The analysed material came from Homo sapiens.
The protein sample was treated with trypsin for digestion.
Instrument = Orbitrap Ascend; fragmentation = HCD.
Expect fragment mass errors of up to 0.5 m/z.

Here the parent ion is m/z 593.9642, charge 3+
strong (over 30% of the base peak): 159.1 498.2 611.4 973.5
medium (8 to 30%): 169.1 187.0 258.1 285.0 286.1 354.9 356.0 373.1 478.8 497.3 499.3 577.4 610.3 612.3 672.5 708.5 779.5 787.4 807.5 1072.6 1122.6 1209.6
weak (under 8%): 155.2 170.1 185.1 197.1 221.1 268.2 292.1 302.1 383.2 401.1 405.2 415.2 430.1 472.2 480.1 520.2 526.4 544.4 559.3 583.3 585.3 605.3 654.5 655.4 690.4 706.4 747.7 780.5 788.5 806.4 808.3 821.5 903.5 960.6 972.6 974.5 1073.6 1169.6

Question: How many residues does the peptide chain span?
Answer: The peptide has 16 residues.

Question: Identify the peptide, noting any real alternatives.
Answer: VWDAVSGDELMTLAHK(+8.01)
Chance of being right: 98%
Not ruled out: none

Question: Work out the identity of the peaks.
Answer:
imm W: 159.1
y11: 1209.6
y9+++: 356.0
y6++: 354.9
b2 or b5++: 286.1
y6: 708.5
y10: 1122.6
y5: 577.4
b10: 1072.6
b3: 401.1
y7: 821.5
y1: 155.2
y2: 292.1
b3-H2O: 383.2
b10 13C: 1073.6
y11++: 605.3
b4: 472.2
b2-H2O: 268.2